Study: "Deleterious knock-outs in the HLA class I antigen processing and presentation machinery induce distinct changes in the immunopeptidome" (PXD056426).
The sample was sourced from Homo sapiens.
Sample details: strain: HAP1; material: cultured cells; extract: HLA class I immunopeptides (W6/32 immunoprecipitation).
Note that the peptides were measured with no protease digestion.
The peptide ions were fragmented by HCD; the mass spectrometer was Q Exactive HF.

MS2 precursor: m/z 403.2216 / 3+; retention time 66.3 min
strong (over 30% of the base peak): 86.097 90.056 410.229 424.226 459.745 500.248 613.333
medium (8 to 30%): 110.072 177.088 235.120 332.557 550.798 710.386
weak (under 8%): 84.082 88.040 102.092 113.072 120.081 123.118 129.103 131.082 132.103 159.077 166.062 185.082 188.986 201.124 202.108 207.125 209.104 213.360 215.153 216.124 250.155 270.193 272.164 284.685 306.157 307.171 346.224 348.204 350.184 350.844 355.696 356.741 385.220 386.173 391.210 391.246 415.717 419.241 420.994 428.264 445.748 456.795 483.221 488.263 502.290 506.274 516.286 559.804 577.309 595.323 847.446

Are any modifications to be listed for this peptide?
Negative.

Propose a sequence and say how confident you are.
* RLDDLPHALSA: 99%

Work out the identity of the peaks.
86.097 (imm(L/I)); 88.040 (imm(D)); 90.056 (y1); 110.072 (imm(H)); 159.077 (y2-18); 177.088 (y2); 201.124 (int. LS); 207.125 (int. PH-28); 209.104 (int. HA); 235.120 (int. PH); 270.193 (b2); 272.164 (y3-18); 306.157 (int. PHA); 307.171 (b5^2); 348.204 (int. LPH); 355.696 (b6^2); 385.220 (b3); 415.717 (b7-17^2); 419.241 (int. LPHA); 424.226 (b7^2); 459.745 (b8^2); 483.221 (b4-17); 500.248 (b4); 506.274 (int. PHALS); 516.286 (b9^2); 550.798 (b10-18^2); 559.804 (b10^2); 577.309 (y6-18); 595.323 (y6); 613.333 (b5); 710.386 (b6); 847.446 (b7)

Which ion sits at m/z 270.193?
m/z 270.193 is due to b2, that is, the first 2 residues (RL), charge 1+.